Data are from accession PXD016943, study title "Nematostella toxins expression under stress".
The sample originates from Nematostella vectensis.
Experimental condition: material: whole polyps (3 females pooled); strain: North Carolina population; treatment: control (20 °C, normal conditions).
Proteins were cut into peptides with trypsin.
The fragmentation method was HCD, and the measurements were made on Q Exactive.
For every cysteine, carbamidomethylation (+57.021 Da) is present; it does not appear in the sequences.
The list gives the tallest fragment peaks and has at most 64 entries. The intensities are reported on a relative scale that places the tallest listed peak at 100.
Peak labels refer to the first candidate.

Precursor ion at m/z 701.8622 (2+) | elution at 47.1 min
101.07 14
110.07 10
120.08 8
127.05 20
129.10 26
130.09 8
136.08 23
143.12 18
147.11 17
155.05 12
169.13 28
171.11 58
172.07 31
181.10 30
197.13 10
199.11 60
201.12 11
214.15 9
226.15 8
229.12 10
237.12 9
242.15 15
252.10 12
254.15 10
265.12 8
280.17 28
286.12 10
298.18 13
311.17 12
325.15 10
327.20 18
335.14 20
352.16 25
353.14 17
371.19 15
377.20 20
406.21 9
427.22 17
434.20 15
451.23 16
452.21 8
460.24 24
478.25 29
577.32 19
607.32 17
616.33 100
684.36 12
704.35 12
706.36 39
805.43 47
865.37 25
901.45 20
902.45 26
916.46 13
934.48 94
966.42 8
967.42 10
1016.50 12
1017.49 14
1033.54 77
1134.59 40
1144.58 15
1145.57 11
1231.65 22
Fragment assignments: 147.11 = y(1); 377.20 = y(3); 478.25 = y(4); 577.32 = y(5); 706.36 = y(6); 805.43 = y(7); 934.48 = y(8); 1033.54 = y(9); 1134.59 = y(10); 1231.65 = y(11); 616.33 = y(11)(2+); 172.07 = b(2); 129.10 = y(1)-H2O; 130.09 = y(1)-NH3; 460.24 = y(4)-H2O; 916.46 = y(8)-H2O; 607.32 = y(11)-H2O(2+); 155.05 = b(2)-NH3; 252.10 = b(3)-NH3; 352.16 = b(4)-H2O; 353.14 = b(4)-NH3; 451.23 = b(5)-H2O; 452.21 = b(5)-NH3; 171.11 = int(PT-CO); 181.10 = int(PT-H2O); 199.11 = int(PT); 201.12 = int(TV); 229.12 = int(VE); 280.17 = int(PTV-H2O); 298.18 = int(PTV); 427.22 = int(PTVE)
Candidate sequences:
#1 GNPTVEVEVTTEK, probability 0.99
Mods: none
Backbone bonds with an ion: 10 of 12
Order not shown by the fragments: G1-N2, T11-E12